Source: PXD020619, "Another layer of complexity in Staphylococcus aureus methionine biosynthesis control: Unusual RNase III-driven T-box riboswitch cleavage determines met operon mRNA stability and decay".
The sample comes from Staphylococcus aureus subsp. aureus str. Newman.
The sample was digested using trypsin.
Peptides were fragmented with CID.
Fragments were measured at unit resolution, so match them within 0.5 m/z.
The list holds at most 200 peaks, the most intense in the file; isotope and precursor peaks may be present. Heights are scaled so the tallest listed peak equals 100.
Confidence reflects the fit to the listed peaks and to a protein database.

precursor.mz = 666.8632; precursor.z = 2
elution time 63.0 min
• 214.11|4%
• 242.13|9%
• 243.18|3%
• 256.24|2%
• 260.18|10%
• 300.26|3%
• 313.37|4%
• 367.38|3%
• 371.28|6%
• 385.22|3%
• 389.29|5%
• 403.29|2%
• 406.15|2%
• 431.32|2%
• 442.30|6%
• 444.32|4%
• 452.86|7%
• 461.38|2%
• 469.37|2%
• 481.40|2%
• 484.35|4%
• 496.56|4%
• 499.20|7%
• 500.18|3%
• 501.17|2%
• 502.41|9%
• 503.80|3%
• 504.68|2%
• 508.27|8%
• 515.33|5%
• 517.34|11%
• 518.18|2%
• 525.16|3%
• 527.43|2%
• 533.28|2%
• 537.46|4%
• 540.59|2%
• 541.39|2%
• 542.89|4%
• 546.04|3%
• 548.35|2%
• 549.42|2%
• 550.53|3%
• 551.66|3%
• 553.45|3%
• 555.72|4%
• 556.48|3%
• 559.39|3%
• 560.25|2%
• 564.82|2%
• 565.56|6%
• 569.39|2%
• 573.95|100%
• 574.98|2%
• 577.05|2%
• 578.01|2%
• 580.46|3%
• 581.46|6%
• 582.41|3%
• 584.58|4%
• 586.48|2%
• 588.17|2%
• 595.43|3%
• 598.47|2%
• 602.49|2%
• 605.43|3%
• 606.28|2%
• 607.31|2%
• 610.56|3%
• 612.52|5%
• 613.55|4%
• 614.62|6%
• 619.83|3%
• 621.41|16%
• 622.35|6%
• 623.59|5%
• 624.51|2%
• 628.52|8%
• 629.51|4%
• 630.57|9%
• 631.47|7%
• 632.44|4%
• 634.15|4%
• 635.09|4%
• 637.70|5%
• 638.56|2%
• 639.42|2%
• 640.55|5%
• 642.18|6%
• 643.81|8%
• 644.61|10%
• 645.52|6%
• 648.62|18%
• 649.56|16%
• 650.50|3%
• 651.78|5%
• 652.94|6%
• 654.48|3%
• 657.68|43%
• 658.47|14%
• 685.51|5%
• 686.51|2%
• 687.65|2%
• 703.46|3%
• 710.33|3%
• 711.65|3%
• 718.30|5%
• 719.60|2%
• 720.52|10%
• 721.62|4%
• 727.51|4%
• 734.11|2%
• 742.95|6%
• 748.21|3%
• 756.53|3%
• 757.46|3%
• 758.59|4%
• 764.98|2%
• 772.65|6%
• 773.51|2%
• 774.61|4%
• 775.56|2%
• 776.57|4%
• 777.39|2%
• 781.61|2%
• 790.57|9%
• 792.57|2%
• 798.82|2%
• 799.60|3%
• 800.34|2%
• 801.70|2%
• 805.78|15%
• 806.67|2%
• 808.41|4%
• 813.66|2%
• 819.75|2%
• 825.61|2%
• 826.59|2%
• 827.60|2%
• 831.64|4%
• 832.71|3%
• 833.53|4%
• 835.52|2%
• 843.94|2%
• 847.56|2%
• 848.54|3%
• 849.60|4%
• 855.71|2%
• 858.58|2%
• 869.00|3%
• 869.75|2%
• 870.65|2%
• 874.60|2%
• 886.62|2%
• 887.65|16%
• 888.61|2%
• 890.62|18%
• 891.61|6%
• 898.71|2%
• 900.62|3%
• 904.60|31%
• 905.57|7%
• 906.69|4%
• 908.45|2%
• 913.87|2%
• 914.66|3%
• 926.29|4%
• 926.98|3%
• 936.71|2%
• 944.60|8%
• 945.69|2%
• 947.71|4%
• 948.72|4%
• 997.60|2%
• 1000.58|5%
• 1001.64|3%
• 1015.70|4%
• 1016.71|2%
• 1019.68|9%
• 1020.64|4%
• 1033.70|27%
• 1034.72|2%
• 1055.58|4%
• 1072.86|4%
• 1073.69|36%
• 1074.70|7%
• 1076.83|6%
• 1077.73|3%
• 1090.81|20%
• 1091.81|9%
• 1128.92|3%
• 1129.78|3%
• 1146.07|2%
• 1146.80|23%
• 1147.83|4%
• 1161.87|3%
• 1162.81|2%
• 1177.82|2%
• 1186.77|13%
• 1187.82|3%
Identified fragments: 300.26 b3, 389.29 y3, 502.41 y4, 517.34 y8(2+), 573.95 y9(2+), 612.52 y5-H2O, 630.57 y5, 657.68 precursor-H2O(2+), 703.46 b6, 790.57 y6, 886.62 y7-H2O, 887.65 y7-NH3, 888.61 y7-NH3 M+1, 904.60 y7, 905.57 y7 M+1, 944.60 b8, 945.69 b8 M+1, 1015.70 y8-H2O, 1033.70 y8, 1034.72 y8 M+1, 1073.69 b9, 1074.70 b9 M+1, 1146.80 y9, 1147.83 y9 M+1, 1186.77 b10, 1187.82 b10 M+1
Plausible peptides:
- SVLENC[+57.0215]KLELK (0.99)
Modified residues: carbamidomethylation on C6 | Share of listed intensity explained: 35% | Bonds covered: 9 of 10 | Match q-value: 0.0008 | From protein: Asparagine--tRNA ligase (asnS, A6QH05) | Protein's organism: Staphylococcus aureus